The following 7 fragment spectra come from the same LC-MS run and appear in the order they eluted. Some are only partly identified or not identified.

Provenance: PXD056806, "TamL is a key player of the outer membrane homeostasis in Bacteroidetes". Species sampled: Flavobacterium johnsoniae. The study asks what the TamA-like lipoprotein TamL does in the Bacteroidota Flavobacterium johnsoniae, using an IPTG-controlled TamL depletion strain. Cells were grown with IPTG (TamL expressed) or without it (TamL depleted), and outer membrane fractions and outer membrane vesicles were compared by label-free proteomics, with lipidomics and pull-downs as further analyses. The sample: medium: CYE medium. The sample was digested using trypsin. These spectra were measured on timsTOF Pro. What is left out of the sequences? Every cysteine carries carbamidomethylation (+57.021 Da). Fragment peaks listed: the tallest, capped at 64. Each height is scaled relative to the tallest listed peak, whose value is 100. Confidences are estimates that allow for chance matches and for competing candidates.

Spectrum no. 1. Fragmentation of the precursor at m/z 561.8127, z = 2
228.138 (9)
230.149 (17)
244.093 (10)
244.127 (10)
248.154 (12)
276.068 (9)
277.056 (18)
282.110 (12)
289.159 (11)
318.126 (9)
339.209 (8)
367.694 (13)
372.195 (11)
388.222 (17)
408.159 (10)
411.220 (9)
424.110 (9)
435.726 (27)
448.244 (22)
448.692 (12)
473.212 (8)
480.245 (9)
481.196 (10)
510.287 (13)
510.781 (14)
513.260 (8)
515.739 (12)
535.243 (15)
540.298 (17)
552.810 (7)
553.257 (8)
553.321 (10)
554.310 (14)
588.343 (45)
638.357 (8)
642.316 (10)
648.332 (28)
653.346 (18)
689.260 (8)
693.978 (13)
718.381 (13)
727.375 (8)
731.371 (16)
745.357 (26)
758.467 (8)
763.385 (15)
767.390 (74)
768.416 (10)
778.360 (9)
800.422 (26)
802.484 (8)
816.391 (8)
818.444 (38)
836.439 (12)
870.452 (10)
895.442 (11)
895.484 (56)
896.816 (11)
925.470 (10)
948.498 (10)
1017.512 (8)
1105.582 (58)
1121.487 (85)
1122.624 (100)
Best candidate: NLKNEYLTK
Assignment confidence: fairly high, 90%
Fragment annotation:
228.138 (9) = none
230.149 (17) = y(2)-H2O
244.093 (10) = none
244.127 (10) = none
248.154 (12) = none
276.068 (9) = none
277.056 (18) = none
282.110 (12) = none
289.159 (11) = none
318.126 (9) = none
339.209 (8) = none
367.694 (13) = none
372.195 (11) = none
388.222 (17) = none
408.159 (10) = none
411.220 (9) = none
424.110 (9) = none
435.726 (27) = none
448.244 (22) = y(7)++
448.692 (12) = none
473.212 (8) = none
480.245 (9) = b(8)-NH3++
481.196 (10) = none
510.287 (13) = none
510.781 (14) = none
513.260 (8) = none
515.739 (12) = none
535.243 (15) = none
540.298 (17) = none
552.810 (7) = none
553.257 (8) = none
553.321 (10) = none
554.310 (14) = none
588.343 (45) = none
638.357 (8) = none
642.316 (10) = none
648.332 (28) = none
653.346 (18) = y(5)
689.260 (8) = none
693.978 (13) = none
718.381 (13) = none
727.375 (8) = none
731.371 (16) = none
745.357 (26) = none
758.467 (8) = none
763.385 (15) = none
767.390 (74) = y(6)
768.416 (10) = none
778.360 (9) = none
800.422 (26) = none
802.484 (8) = none
816.391 (8) = none
818.444 (38) = none
836.439 (12) = none
870.452 (10) = none
895.442 (11) = none
895.484 (56) = y(7)
896.816 (11) = none
925.470 (10) = none
948.498 (10) = none
1017.512 (8) = none
1105.582 (58) = none
1121.487 (85) = none
1122.624 (100) = none

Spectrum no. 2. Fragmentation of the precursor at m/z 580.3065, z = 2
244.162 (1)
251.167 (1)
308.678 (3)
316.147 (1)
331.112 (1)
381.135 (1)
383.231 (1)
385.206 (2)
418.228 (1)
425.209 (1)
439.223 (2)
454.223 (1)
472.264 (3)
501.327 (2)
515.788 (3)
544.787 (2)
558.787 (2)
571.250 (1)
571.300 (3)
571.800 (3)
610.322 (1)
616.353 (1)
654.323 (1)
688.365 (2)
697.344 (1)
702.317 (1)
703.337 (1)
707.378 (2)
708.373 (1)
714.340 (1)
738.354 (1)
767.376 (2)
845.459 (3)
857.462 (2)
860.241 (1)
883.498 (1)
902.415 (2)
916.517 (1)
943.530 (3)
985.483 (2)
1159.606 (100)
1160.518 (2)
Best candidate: ESVIDDAVRR
Assignment confidence: medium, 70%
Not ruled out: ESLVDDAVRR, very low, 20%
More than one sequence is compatible with the scan.
Fragment annotation (best match):
244.162 (1) = none
251.167 (1) = none
308.678 (3) = y(5)++
316.147 (1) = b(3)
331.112 (1) = none
381.135 (1) = none
383.231 (1) = none
385.206 (2) = none
418.228 (1) = none
425.209 (1) = none
439.223 (2) = none
454.223 (1) = none
472.264 (3) = y(8)++
501.327 (2) = y(4)
515.788 (3) = y(9)++
544.787 (2) = none
558.787 (2) = none
571.250 (1) = none
571.300 (3) = prec-H2O++
571.800 (3) = prec-NH3++
610.322 (1) = none
616.353 (1) = y(5)
654.323 (1) = none
688.365 (2) = none
697.344 (1) = none
702.317 (1) = none
703.337 (1) = none
707.378 (2) = none
708.373 (1) = none
714.340 (1) = y(6)-NH3
738.354 (1) = none
767.376 (2) = none
845.459 (3) = none
857.462 (2) = none
860.241 (1) = none
883.498 (1) = none
902.415 (2) = none
916.517 (1) = none
943.530 (3) = y(8)
985.483 (2) = b(9)
1159.606 (100) = prec
1160.518 (2) = none

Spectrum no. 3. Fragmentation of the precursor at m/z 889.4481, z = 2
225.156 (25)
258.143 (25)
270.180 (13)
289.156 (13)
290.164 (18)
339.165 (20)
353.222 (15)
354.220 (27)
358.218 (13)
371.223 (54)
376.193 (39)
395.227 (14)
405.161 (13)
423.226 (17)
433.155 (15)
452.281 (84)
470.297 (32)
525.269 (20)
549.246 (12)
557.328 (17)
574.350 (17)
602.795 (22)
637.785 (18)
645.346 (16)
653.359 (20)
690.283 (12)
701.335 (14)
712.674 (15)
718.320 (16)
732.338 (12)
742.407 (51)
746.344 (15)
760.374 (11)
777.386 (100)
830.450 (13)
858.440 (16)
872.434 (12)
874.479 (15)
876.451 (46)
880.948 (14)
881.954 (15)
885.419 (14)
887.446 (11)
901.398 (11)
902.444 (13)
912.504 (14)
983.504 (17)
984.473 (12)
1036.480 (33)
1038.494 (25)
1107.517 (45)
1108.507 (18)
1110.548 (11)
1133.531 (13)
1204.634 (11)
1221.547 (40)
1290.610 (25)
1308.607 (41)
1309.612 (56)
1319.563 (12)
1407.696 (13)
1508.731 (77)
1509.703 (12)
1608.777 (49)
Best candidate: AVVTVSNACVSNSISNR
Assignment confidence: high, 99%
Fragment annotation:
225.156 (25) = none
258.143 (25) = none
270.180 (13) = b(3)
289.156 (13) = y(2)
290.164 (18) = none
339.165 (20) = none
353.222 (15) = b(4)-H2O
354.220 (27) = none
358.218 (13) = none
371.223 (54) = b(4)
376.193 (39) = y(3)
395.227 (14) = none
405.161 (13) = none
423.226 (17) = none
433.155 (15) = none
452.281 (84) = b(5)-H2O
470.297 (32) = b(5)
525.269 (20) = none
549.246 (12) = none
557.328 (17) = b(6)
574.350 (17) = none
602.795 (22) = none
637.785 (18) = none
645.346 (16) = none
653.359 (20) = b(7)-H2O
690.283 (12) = none
701.335 (14) = none
712.674 (15) = none
718.320 (16) = none
732.338 (12) = none
742.407 (51) = b(8)
746.344 (15) = y(14)-NH3++
760.374 (11) = none
777.386 (100) = y(7)
830.450 (13) = none
858.440 (16) = y(8)-H2O
872.434 (12) = none
874.479 (15) = none
876.451 (46) = y(8)
880.948 (14) = none
881.954 (15) = none
885.419 (14) = b(9)-NH3
887.446 (11) = none
901.398 (11) = none
902.444 (13) = b(9)
912.504 (14) = none
983.504 (17) = b(10)-H2O
984.473 (12) = b(10)-NH3
1036.480 (33) = y(9)
1038.494 (25) = none
1107.517 (45) = y(10)
1108.507 (18) = none
1110.548 (11) = none
1133.531 (13) = none
1204.634 (11) = none
1221.547 (40) = y(11)
1290.610 (25) = none
1308.607 (41) = y(12)
1309.612 (56) = y(12) 13C
1319.563 (12) = none
1407.696 (13) = none
1508.731 (77) = y(14)
1509.703 (12) = none
1608.777 (49) = none

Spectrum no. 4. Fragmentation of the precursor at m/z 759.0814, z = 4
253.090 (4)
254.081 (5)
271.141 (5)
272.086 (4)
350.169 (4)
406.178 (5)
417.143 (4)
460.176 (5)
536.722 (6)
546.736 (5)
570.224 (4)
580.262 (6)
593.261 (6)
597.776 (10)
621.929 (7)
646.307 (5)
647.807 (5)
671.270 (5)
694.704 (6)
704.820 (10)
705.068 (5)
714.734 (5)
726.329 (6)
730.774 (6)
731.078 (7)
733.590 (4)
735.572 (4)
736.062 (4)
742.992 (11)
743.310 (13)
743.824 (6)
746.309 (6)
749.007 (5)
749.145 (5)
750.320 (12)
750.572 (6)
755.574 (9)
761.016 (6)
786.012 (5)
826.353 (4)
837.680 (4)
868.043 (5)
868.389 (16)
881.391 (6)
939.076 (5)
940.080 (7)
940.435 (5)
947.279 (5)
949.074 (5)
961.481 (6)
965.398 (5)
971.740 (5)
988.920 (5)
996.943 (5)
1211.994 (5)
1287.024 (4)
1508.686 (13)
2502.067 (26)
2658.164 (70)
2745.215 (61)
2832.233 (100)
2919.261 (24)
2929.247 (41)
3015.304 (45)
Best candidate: NSSSGVEENHDLNMNNPHNGFYDSNLK
Assignment confidence: fairly high, 90%
Fragment annotation:
253.090 (4) = none
254.081 (5) = none
271.141 (5) = none
272.086 (4) = b(3)-NH3
350.169 (4) = none
406.178 (5) = none
417.143 (4) = none
460.176 (5) = none
536.722 (6) = none
546.736 (5) = none
570.224 (4) = b(11)-NH3++
580.262 (6) = none
593.261 (6) = none
597.776 (10) = y(10)++
621.929 (7) = none
646.307 (5) = y(11)++
647.807 (5) = none
671.270 (5) = none
694.704 (6) = none
704.820 (10) = none
705.068 (5) = none
714.734 (5) = none
726.329 (6) = none
730.774 (6) = none
731.078 (7) = none
733.590 (4) = none
735.572 (4) = none
736.062 (4) = none
742.992 (11) = none
743.310 (13) = none
743.824 (6) = none
746.309 (6) = none
749.007 (5) = none
749.145 (5) = none
750.320 (12) = none
750.572 (6) = none
755.574 (9) = none
761.016 (6) = none
786.012 (5) = none
826.353 (4) = none
837.680 (4) = none
868.043 (5) = none
868.389 (16) = none
881.391 (6) = none
939.076 (5) = none
940.080 (7) = none
940.435 (5) = none
947.279 (5) = none
949.074 (5) = none
961.481 (6) = none
965.398 (5) = none
971.740 (5) = none
988.920 (5) = b(18)++
996.943 (5) = y(17)++
1211.994 (5) = none
1287.024 (4) = b(23)++
1508.686 (13) = none
2502.067 (26) = y(21)
2658.164 (70) = y(23)
2745.215 (61) = y(24)
2832.233 (100) = y(25)
2919.261 (24) = y(26)
2929.247 (41) = none
3015.304 (45) = none

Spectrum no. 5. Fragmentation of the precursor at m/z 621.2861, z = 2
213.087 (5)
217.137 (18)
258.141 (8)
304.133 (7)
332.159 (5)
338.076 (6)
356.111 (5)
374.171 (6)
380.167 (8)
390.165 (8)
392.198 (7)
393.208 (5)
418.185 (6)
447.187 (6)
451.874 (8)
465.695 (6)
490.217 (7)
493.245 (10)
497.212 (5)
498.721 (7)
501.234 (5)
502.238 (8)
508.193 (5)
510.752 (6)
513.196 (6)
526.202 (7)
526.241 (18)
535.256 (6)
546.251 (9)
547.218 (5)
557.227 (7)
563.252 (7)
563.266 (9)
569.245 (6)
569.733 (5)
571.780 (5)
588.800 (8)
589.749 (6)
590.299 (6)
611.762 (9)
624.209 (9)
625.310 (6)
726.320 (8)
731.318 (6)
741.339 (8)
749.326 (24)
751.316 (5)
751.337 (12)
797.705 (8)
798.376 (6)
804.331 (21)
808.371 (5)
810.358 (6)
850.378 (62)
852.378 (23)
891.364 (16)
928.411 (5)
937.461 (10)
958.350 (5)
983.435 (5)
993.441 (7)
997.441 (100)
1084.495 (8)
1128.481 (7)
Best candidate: LMFTEGCVER
Assignment confidence: high, 99%
Fragment annotation:
213.087 (5) = none
217.137 (18) = a(2)
258.141 (8) = none
304.133 (7) = none
332.159 (5) = none
338.076 (6) = none
356.111 (5) = none
374.171 (6) = none
380.167 (8) = internal MFT
390.165 (8) = none
392.198 (7) = b(3)
393.208 (5) = none
418.185 (6) = none
447.187 (6) = none
451.874 (8) = none
465.695 (6) = none
490.217 (7) = y(8)-H2O++
493.245 (10) = b(4)
497.212 (5) = none
498.721 (7) = none
501.234 (5) = none
502.238 (8) = none
508.193 (5) = none
510.752 (6) = none
513.196 (6) = none
526.202 (7) = none
526.241 (18) = none
535.256 (6) = none
546.251 (9) = none
547.218 (5) = none
557.227 (7) = none
563.252 (7) = none
563.266 (9) = y(4)
569.245 (6) = none
569.733 (5) = none
571.780 (5) = none
588.800 (8) = none
589.749 (6) = none
590.299 (6) = none
611.762 (9) = none
624.209 (9) = none
625.310 (6) = none
726.320 (8) = none
731.318 (6) = y(6)-H2O
741.339 (8) = none
749.326 (24) = y(6)
751.316 (5) = none
751.337 (12) = none
797.705 (8) = none
798.376 (6) = none
804.331 (21) = none
808.371 (5) = none
810.358 (6) = none
850.378 (62) = y(7)
852.378 (23) = none
891.364 (16) = none
928.411 (5) = none
937.461 (10) = none
958.350 (5) = none
983.435 (5) = none
993.441 (7) = none
997.441 (100) = y(8)
1084.495 (8) = none
1128.481 (7) = y(9)

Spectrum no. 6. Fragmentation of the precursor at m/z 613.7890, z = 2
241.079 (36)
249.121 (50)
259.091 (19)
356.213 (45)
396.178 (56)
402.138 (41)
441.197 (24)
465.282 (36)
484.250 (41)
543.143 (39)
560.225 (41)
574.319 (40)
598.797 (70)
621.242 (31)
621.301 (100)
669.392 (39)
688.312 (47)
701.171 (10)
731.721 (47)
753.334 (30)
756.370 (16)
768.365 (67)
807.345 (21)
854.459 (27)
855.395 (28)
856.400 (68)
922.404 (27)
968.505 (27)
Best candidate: EELSFYPDAR
Assignment confidence: fairly high, 90%
Fragment annotation:
241.079 (36) = b(2)-H2O
249.121 (50) = none
259.091 (19) = b(2)
356.213 (45) = none
396.178 (56) = none
402.138 (41) = none
441.197 (24) = b(4)-H2O
465.282 (36) = none
484.250 (41) = none
543.143 (39) = none
560.225 (41) = none
574.319 (40) = none
598.797 (70) = none
621.242 (31) = none
621.301 (100) = y(5)
669.392 (39) = none
688.312 (47) = none
701.171 (10) = none
731.721 (47) = none
753.334 (30) = none
756.370 (16) = none
768.365 (67) = y(6)
807.345 (21) = none
854.459 (27) = none
855.395 (28) = y(7)
856.400 (68) = none
922.404 (27) = none
968.505 (27) = none

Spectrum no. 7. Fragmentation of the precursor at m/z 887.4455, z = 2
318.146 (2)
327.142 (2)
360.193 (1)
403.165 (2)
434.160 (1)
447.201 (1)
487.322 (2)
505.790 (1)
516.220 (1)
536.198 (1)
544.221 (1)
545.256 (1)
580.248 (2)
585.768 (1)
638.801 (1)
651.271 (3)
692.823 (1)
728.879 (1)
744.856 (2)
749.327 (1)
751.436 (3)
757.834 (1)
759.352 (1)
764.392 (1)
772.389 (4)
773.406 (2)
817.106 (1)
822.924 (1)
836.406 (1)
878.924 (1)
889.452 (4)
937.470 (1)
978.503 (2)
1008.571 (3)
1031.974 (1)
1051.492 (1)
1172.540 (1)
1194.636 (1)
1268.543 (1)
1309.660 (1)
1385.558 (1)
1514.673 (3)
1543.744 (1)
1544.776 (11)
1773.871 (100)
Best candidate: MVSFDADEKTYNLIK
Assignment confidence: high, 99%
Fragment annotation:
318.146 (2) = b(3)
327.142 (2) = none
360.193 (1) = none
403.165 (2) = none
434.160 (1) = none
447.201 (1) = b(4)-H2O
487.322 (2) = y(4)
505.790 (1) = none
516.220 (1) = none
536.198 (1) = none
544.221 (1) = none
545.256 (1) = none
580.248 (2) = b(5)
585.768 (1) = none
638.801 (1) = none
651.271 (3) = b(6)
692.823 (1) = none
728.879 (1) = y(12)++
744.856 (2) = none
749.327 (1) = b(13)-NH3++
751.436 (3) = y(6)
757.834 (1) = b(13)++
759.352 (1) = none
764.392 (1) = none
772.389 (4) = y(13)++
773.406 (2) = none
817.106 (1) = none
822.924 (1) = none
836.406 (1) = none
878.924 (1) = prec-NH3++
889.452 (4) = none
937.470 (1) = none
978.503 (2) = none
1008.571 (3) = y(8)
1031.974 (1) = none
1051.492 (1) = none
1172.540 (1) = none
1194.636 (1) = y(10)
1268.543 (1) = none
1309.660 (1) = y(11)
1385.558 (1) = none
1514.673 (3) = b(13)
1543.744 (1) = y(13)
1544.776 (11) = none
1773.871 (100) = prec